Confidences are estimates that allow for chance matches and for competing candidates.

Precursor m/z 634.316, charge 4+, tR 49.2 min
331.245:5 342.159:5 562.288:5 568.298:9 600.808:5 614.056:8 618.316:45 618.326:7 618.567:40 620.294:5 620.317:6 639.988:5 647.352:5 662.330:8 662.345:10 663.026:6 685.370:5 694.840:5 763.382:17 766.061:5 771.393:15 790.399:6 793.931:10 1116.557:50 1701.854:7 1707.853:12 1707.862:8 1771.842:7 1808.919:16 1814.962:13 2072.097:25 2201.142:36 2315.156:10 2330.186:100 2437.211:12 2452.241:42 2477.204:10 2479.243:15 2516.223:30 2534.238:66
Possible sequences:
1) GM[Oxidation]EESGLIDKDKVPGAQTSEDLAK [highly likely]
Elemental formula: C105H176N28O42S; Monoisotopic mass: 2533.2218 Da; Protein match: Internal (Core) protein (A0A6M4B765); Observed mass: 2533.235 Da
Annotated peaks: precursor-CH4SO++++ at 618.316, precursor-CH4SO++++ iso1 at 618.567, y6 at 662.330, y19+++ at 662.345, y7 at 763.382, y15++ at 793.931, y11 at 1116.557, y16 at 1701.854, b17-CH4SO at 1707.853, b17 at 1771.842, y17 at 1814.962, y20 at 2072.097, y21 at 2201.142, y22 at 2330.186, y23 at 2477.204, precursor at 2534.238

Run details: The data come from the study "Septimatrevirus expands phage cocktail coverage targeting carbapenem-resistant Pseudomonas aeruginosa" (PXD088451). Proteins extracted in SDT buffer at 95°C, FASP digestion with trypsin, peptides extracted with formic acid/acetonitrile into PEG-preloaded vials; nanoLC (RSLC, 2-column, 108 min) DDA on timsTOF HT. Proteins were subjected to digestion with trypsin. For these measurements the instrument was timsTOF HT.